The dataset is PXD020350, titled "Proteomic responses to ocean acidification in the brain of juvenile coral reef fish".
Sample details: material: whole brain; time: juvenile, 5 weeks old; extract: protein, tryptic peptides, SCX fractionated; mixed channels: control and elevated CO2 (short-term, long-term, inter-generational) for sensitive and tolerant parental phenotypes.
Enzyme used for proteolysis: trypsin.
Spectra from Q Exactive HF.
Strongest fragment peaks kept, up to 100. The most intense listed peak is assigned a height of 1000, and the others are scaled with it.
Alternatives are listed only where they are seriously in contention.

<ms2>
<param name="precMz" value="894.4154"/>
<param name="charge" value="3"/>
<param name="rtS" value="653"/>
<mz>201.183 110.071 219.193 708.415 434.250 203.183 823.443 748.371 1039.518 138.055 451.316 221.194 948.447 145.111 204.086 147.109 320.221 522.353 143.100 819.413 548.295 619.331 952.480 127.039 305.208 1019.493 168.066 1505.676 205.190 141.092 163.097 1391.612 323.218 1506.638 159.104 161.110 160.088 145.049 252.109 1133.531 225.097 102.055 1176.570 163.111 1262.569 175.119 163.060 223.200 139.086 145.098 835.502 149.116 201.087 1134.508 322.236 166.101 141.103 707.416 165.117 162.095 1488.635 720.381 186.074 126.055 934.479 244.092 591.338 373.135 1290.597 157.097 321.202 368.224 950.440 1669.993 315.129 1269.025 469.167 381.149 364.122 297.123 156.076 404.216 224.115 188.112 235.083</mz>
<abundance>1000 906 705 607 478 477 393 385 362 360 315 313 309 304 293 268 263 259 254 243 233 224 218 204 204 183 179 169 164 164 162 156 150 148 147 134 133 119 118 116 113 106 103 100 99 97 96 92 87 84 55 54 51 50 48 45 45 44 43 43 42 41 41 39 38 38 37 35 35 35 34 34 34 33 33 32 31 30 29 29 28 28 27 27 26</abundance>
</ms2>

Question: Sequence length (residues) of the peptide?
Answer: The peptide has 19 residues.

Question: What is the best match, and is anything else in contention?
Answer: (+304.21)-ENAEAEANEENHSEN(+0.98)GEAK(+304.21), probability 99%

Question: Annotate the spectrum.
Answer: 102.055 immonium E; 110.071 immonium H; 201.087 int. AE; 225.097 int. HS; 244.092 int. NE; 252.109 int. NH; 305.208 intact tag; 315.129 int. NAE; 373.135 int. NEE; 381.149 int. ENH; 434.250 b1; 451.316 y1; 469.167 int. HSEN(+0.98); 522.353 y2; 548.295 b2; 591.338 a3; 619.331 b3; 708.415 y4; 720.381 a4; 748.371 b4; 819.413 b5; 823.443 y5; 934.479 y6-H2O; 948.447 b6; 952.480 y6; 1019.493 b7; 1039.518 y7; 1133.531 b8; 1176.570 y8; 1262.569 b9; 1290.597 y9; 1391.612 b10; 1488.635 b11-NH3; 1505.676 b11

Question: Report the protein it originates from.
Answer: High mobility group nucleosome binding domain 6 (A0A3Q1ES74), residues 47 to 65.

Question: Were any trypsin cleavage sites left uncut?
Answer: None were missed.

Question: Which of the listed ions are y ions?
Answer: y1, y2, y4, y5, y6, y7, y8 and y9.